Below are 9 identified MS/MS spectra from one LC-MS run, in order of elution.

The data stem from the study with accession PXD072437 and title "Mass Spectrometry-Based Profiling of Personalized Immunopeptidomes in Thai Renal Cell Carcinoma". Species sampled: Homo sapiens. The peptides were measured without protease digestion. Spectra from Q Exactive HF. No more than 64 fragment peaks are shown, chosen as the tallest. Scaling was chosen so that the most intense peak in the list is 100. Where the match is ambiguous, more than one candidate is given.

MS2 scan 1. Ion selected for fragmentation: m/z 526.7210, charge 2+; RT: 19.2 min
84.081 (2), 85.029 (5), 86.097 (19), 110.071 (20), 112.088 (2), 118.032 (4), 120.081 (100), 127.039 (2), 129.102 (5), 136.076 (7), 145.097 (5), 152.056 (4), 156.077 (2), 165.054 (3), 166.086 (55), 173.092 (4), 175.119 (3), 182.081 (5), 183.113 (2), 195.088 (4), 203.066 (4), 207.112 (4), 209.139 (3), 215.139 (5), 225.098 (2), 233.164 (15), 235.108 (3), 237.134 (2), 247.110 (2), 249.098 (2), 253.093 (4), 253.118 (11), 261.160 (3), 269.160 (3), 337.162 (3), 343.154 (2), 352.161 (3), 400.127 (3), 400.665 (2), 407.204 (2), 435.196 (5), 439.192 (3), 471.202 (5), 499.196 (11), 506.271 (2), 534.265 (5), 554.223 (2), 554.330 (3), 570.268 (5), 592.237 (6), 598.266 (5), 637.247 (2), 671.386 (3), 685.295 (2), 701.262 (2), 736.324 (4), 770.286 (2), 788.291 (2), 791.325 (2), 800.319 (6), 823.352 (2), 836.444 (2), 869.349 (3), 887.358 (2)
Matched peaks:
110.071 imm(H)
120.081 imm(F)
166.086 y1
183.113 b2-CH4SO
203.066 int SD
209.139 int HV-CO
225.098 int DH-CO
235.108 y2-H2O
237.134 int HV
247.110 b2
253.093 int DH
253.118 y2
343.154 b6++
352.161 int DHV
400.127 int M[Oxidation]DH
400.665 b7++
435.196 b4-CH4SO
439.192 int DHVS
471.202 a4
499.196 b4
534.265 b5-CH4SO
570.268 a5
598.266 b5
685.295 b6
736.324 b7-CH4SO
800.319 b7
823.352 b8-CH4SO
869.349 b8-H2O
887.358 b8
Candidates, best first:
- VM[Oxidation]DHVSDSF, probability 0.99
Theoretical neutral mass: 1051.4281 Da | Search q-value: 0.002

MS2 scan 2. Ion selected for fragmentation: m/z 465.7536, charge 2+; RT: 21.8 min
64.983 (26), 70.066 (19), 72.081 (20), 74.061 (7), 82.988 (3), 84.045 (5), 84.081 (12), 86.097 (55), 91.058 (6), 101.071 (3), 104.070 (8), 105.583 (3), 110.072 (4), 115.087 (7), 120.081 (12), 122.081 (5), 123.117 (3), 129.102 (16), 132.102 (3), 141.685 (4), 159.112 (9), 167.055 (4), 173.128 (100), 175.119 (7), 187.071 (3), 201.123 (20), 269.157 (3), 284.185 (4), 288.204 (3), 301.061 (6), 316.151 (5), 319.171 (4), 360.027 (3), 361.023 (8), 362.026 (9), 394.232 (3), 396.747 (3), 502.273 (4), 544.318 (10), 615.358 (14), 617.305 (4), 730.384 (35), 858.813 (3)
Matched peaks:
86.097 imm(L/I)
132.102 y1
173.128 a2
187.071 int DA
201.123 b2
288.204 y2
316.151 b3
544.318 y5
615.358 y6
730.384 y7
Candidates, best first:
- SLDAANARL, probability 0.95
Theoretical neutral mass: 929.4930 Da | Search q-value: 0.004

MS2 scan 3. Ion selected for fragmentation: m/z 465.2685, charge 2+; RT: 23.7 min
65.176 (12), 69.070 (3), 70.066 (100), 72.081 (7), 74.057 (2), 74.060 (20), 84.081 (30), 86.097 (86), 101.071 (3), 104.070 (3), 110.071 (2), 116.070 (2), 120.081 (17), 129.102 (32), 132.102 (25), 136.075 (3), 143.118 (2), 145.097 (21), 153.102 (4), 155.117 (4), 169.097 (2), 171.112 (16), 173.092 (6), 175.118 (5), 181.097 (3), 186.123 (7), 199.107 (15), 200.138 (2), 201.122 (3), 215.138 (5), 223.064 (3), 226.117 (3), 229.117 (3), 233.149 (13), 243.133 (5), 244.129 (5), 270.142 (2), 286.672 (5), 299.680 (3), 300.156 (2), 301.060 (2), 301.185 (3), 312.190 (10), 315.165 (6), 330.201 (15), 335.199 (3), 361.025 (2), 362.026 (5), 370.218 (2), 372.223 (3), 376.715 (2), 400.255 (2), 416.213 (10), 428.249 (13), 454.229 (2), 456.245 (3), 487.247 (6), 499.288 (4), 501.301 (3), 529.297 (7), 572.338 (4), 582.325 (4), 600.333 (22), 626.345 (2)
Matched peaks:
70.066 imm(P)
74.060 a1
84.081 imm(K-NH3)
86.097 imm(L/I)
132.102 y1
145.097 a2
169.097 int AP
171.112 int PT-CO
173.092 b2
181.097 int PT-H2O
199.107 int PT
200.138 int AK
201.122 int DI-CO
215.138 y2-H2O
229.117 int DI
233.149 y2
244.129 int KD
270.142 int APT
300.156 int DIA
301.185 b3
312.190 y3-H2O
315.165 int AKD
330.201 y3
370.218 y7-H2O++
416.213 b4
428.249 int AKDI
501.301 a5
529.297 b5
572.338 a6
582.325 b6-H2O
600.333 b6
Candidates, best first:
- TAKDIAPTL, probability 0.99
Theoretical neutral mass: 928.5229 Da | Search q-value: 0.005

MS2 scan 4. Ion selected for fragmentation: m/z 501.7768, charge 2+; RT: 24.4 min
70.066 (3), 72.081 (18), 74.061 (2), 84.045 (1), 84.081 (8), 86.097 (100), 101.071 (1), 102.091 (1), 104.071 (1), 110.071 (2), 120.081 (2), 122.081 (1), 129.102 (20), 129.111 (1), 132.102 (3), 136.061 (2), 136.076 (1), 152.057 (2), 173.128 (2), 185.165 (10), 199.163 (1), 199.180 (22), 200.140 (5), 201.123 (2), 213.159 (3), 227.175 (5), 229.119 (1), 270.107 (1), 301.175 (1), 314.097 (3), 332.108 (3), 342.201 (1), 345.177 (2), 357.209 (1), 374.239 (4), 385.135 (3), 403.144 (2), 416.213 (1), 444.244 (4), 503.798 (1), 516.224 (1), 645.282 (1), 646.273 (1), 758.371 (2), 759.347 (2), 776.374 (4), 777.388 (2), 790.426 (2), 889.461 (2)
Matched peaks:
74.061 imm(T)
84.081 imm(K-NH3)
86.097 imm(L/I)
132.102 y1
199.180 a2
200.140 int AK
227.175 b2
229.119 y2-NH3
314.097 int DDT-H2O
332.108 int DDT
342.201 b3
357.209 y3-NH3
374.239 y3
403.144 int DDTA
416.213 int DTAK
758.371 y7-H2O
759.347 y7-NH3
776.374 y7
889.461 y8
Candidates, best first:
- ILDDTAKNL, probability 0.95
Theoretical neutral mass: 1001.5393 Da | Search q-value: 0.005

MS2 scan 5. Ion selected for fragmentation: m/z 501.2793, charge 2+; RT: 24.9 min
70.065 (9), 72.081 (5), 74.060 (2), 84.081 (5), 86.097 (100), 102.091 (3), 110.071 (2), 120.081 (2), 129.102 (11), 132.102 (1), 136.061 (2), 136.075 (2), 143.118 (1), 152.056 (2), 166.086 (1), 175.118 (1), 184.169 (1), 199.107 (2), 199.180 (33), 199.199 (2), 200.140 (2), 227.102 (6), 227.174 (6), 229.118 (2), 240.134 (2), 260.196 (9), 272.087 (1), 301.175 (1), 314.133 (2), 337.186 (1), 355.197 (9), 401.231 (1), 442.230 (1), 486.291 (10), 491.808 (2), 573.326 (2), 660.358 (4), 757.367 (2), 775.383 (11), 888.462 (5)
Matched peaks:
70.065 imm(P)
84.081 imm(K-NH3)
86.097 imm(L/I)
132.102 y1
199.107 int PE-CO
199.180 a2
227.102 int PE
227.174 b2
229.118 int LD
260.196 y2
314.133 int SPE
337.186 int PEK-H2O
355.197 int PEK
442.230 int SPEK
486.291 y4
573.326 y5
660.358 y6
757.367 y7-H2O
775.383 y7
888.462 y8
Candidates, best first:
- ILDSSPEKL, probability 0.99
Theoretical neutral mass: 1000.5441 Da | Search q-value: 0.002

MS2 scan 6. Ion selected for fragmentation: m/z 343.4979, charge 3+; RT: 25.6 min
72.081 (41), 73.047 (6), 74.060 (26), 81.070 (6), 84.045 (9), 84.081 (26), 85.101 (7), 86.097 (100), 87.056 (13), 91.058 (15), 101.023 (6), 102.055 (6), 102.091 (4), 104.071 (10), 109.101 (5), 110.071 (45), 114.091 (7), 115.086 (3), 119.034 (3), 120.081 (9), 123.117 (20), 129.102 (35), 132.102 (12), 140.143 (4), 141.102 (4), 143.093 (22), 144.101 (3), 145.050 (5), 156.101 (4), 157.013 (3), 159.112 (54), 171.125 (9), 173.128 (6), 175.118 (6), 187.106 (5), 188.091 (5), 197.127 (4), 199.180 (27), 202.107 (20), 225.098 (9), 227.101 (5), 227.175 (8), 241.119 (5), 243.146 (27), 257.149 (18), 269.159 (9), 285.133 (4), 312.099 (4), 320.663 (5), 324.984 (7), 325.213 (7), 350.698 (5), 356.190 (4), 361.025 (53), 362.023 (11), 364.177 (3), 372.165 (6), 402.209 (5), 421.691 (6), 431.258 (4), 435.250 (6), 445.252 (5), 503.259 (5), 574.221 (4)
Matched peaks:
72.081 imm(V)
86.097 imm(L/I)
110.071 imm(H)
114.091 y1-H2O
120.081 imm(F)
132.102 y1
159.112 a2
187.106 b2
269.159 y2
320.663 y5++
356.190 y3
364.177 y6++
372.165 int SHF
421.691 y7++
503.259 y4
Candidates, best first:
- SVDSHFSHL, probability 0.99
Theoretical neutral mass: 1027.4723 Da | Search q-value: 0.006

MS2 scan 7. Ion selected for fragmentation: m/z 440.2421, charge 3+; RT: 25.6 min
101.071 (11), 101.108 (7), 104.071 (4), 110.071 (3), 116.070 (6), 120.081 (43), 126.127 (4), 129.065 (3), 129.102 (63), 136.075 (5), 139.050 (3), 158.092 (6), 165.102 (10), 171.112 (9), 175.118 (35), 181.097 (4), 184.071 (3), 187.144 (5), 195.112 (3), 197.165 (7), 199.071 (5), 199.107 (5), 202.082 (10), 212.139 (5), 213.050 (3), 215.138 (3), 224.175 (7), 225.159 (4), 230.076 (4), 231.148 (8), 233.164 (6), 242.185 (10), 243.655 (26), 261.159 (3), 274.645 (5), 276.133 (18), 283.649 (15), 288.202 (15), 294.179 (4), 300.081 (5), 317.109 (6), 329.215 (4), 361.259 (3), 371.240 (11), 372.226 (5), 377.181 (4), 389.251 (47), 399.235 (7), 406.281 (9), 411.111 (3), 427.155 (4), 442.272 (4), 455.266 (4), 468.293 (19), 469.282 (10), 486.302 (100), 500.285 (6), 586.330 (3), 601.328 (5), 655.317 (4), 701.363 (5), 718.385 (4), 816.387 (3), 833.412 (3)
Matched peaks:
101.071 imm(Q)
101.108 a1
120.081 imm(F)
158.092 y1-NH3
171.112 int PT-CO
175.118 y1
181.097 int PT-H2O
184.071 int SN-H2O
187.144 int TL-CO
199.107 int PT
202.082 int SN
215.138 int TL
224.175 b2-H2O
225.159 b2-NH3
230.076 int ND
233.164 int LF-CO
242.185 b2
243.655 y4++
261.159 int LF
276.133 int FQ
288.202 y2
317.109 int SND
361.259 a3
371.240 b3-H2O
372.226 b3-NH3
389.251 b3
468.293 y4-H2O
486.302 y4
500.285 b4-NH3
586.330 b5-H2O
601.328 y5
701.363 b6-NH3
718.385 b6
816.387 b7-NH3
833.412 b7
Candidates, best first:
- KLFQSNDPTLR, probability 0.99
Theoretical neutral mass: 1317.7041 Da | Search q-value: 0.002

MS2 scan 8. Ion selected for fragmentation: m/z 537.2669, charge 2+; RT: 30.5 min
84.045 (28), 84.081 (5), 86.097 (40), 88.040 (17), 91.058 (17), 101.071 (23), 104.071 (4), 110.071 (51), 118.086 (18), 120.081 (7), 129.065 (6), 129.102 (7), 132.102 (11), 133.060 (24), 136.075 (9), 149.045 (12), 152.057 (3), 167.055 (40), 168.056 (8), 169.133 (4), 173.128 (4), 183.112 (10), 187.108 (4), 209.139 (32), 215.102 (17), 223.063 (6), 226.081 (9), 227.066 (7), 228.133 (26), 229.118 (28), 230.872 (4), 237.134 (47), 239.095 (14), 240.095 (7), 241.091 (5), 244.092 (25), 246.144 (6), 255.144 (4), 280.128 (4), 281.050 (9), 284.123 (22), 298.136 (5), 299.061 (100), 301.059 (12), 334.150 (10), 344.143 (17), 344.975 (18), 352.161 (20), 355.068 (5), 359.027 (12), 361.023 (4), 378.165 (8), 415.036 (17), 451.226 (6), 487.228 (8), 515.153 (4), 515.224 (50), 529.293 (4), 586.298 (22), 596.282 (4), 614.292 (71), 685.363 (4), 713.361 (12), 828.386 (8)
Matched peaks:
84.045 imm(Q-NH3)
88.040 imm(D)
101.071 imm(Q)
110.071 imm(H)
118.086 y1
136.075 imm(Y)
209.139 a2
228.133 y2-H2O
229.118 y2-NH3
237.134 b2
246.144 y2
334.150 b3-H2O
344.143 y3-NH3
352.161 b3
378.165 int VDY
487.228 a4
515.224 b4
586.298 a5
596.282 b5-H2O
614.292 b5
685.363 a6
713.361 b6
828.386 b7
Candidates, best first:
- HVDYVVDQV, probability 0.99
Theoretical neutral mass: 1072.5189 Da | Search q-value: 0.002

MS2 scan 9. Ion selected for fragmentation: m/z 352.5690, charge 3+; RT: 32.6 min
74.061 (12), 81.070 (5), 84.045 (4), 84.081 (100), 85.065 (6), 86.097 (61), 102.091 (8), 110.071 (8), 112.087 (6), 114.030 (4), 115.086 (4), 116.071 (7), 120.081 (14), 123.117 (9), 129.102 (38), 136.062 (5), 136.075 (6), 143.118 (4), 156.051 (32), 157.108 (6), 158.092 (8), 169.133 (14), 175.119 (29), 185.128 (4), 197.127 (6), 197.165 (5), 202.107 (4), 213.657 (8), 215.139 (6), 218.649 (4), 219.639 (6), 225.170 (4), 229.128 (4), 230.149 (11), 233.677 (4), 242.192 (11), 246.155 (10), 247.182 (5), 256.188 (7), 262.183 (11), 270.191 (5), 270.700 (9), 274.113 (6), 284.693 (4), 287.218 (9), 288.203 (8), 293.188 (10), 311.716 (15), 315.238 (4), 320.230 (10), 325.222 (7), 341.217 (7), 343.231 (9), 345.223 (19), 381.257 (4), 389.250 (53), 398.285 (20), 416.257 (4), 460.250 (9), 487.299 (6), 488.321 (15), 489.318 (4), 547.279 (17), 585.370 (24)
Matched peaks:
74.061 imm(T)
84.081 imm(K-NH3)
86.097 imm(L/I)
112.087 imm(R-NH3)
157.108 y1-H2O
158.092 y1-NH3
175.119 y1
230.149 b2
270.191 y2-H2O
284.693 b5++
288.203 y2
293.188 y5++
325.222 b6-H2O++
341.217 b3-NH3
343.231 int TKL
389.250 y3
488.321 y4
585.370 y5
Candidates, best first:
- KTKLPVTLR, probability 0.99
Theoretical neutral mass: 1054.6863 Da | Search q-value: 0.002